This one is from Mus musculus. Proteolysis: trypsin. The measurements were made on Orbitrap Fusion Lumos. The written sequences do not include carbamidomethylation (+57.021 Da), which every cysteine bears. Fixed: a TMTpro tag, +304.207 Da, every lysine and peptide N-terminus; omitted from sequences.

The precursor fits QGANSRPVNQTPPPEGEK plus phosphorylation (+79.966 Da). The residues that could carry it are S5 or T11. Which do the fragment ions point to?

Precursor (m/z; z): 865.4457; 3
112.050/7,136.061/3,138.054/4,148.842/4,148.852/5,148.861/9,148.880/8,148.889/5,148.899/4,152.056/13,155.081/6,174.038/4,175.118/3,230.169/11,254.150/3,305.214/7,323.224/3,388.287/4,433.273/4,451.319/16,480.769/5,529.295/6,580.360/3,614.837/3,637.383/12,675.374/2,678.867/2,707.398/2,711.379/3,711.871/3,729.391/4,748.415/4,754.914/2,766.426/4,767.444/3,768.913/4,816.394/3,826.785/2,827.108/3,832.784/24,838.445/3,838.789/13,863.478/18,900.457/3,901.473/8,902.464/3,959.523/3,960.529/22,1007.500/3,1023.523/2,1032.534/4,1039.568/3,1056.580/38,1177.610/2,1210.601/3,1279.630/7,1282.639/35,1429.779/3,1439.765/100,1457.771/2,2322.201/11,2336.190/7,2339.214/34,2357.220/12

The evidence from b9 2+ at 614.837 and b10 2+ at 678.867 fits T11 and not S5. The modification sits at T11, so the peptide is QGANSRPVNQT[Phospho]PPPEGEK.

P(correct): 0.99
Identified fragments:
m/z 451.319: y1
m/z 580.360: y2
m/z 637.383: y3
m/z 766.426: y4
m/z 863.478: y5
m/z 960.529: y6
m/z 480.769: y6 2+
m/z 529.295: y7 2+
m/z 433.273: b1
m/z 675.374: b4
m/z 614.837: b9 2+
m/z 678.867: b10 2+
m/z 748.415: y4-H2O
m/z 1039.568: y7-H2O
m/z 1032.534: y17-H3PO4 2+
m/z 901.473: b6-NH3
m/z 1439.765: b11-H3PO4
m/z 768.913: b12-H3PO4 2+
m/z 1023.523: b17-H3PO4 2+
m/z 832.784: parent-H3PO4 3+
m/z 305.214: whole tag